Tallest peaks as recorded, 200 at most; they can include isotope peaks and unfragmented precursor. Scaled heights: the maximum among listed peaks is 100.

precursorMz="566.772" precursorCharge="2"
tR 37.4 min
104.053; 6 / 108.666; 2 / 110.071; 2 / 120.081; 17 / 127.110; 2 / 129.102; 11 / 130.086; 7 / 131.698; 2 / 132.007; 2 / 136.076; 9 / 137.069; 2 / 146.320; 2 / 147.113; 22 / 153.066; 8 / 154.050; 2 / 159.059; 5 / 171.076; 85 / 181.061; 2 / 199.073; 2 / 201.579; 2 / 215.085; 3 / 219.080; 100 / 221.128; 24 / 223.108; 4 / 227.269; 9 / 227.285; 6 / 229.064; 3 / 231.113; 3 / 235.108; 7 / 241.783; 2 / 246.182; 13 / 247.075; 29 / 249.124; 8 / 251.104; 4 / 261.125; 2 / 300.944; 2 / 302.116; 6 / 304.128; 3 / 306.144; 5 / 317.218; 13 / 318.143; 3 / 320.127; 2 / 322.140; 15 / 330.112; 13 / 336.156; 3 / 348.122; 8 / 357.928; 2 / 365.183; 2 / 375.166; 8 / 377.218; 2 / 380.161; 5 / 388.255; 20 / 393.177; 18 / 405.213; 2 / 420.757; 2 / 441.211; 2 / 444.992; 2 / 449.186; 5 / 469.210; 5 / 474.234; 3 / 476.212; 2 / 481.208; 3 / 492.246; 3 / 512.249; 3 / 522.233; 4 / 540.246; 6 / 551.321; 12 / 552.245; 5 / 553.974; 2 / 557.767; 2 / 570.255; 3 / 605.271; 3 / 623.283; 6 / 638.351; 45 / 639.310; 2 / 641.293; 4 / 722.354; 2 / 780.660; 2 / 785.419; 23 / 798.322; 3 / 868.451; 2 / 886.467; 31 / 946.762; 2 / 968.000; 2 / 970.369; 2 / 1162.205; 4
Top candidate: DMTFSYAAVK
Confidence: 99%
Elemental formula: C51H77N11O16S
Calculated monoisotopic mass: 1131.5270 Da
Explained intensity: 68%
Cleavages seen: 8 of 9
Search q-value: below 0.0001
Measured neutral mass: 1131.529 Da
Annotation:
mz,ion
104.053,imm(M)
120.081,imm(F)
129.102,y1-H2O
130.086,y1-NH3
136.076,imm(Y)
147.113,y1
219.080,a2
221.128,int. TF-CO
223.108,int. SY-CO
229.064,b2-H2O
231.113,int. TF-H2O
235.108,int. FS
246.182,y2
247.075,b2
249.124,int. TF
251.104,int. SY
304.128,int. SYA-H2O
306.144,int. YAA
317.218,y3
318.143,int. TFS-H2O
320.127,a3
322.140,int. SYA
330.112,b3-H2O
336.156,int. TFS
348.122,b3
380.161,int. MTF
388.255,y4
393.177,int. SYAA
405.213,int. YAAV
469.210,int. FSYA
551.321,y5
557.767,precursor-H2O++
638.351,y6
785.419,y7
868.451,y8-H2O
886.467,y8

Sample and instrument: The proteins underwent trypsin digestion. Which fragmentation method? HCD.